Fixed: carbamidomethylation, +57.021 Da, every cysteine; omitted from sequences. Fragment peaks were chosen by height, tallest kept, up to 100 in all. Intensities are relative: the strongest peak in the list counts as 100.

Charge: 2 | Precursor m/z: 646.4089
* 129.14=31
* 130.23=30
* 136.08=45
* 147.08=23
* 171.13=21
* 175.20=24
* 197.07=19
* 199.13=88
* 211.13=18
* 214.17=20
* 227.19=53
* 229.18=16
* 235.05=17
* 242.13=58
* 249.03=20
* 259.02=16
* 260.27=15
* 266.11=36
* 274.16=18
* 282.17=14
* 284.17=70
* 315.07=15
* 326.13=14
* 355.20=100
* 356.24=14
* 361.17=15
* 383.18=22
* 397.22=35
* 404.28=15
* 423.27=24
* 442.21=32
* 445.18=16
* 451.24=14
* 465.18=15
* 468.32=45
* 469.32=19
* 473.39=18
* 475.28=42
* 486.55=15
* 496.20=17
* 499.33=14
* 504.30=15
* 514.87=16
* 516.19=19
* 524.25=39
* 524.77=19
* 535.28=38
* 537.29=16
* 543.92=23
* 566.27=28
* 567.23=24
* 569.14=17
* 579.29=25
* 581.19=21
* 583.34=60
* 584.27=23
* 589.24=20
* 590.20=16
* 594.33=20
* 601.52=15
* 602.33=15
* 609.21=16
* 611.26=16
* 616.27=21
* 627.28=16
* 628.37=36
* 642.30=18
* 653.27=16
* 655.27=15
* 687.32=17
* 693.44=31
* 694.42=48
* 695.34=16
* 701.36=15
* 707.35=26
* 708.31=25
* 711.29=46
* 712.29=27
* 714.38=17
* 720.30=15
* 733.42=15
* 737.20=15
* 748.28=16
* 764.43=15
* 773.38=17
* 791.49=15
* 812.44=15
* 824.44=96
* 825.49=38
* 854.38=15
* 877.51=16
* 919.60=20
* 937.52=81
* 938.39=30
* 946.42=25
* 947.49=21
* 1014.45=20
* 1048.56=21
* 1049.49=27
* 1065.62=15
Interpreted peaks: 147.08 (y1 +K), 284.17 (y2 +H), 383.18 (y3 +V), 496.20 (y4 +L), 583.34 (y5 +S), 711.29 (y6 +Q), 824.44 (y7 +I), 937.52 (y8 +L), 1065.62 (y9 +Q), 227.19 (b2 +IL), 355.20 (b3 +Q), 468.32 (b4 +L), 129.14 (y1-H2O), 266.11 (y2-H2O), 566.27 (y5-NH3), 1048.56 (y9-NH3), 451.24 (b4-NH3), 199.13 (a2), 356.24 (b3 M+1), 469.32 (b4 M+1), 584.27 (y5 M+1), 712.29 (y6 M+1), 825.49 (y7 M+1), 938.39 (y8 M+1)
Interpretation: ILQLIQSLVHK, 99%
Calculated mass: 1290.8024 Da | Share of listed intensity explained: 39% | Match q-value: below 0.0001 | Protein: Glycosyl transferase, family 2 (Tery_3238, Q10ZH1) | Precursor neutral mass: 1290.803 Da

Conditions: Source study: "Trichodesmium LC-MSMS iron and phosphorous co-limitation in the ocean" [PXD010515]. The sample was sourced from Trichodesmium erythraeum IMS101. Conditions of this sample: strain: IMS101. Proteins were cut into peptides with trypsin. Instrument = Orbitrap Fusion. The fragment scans are low resolution (about ±0.5 m/z).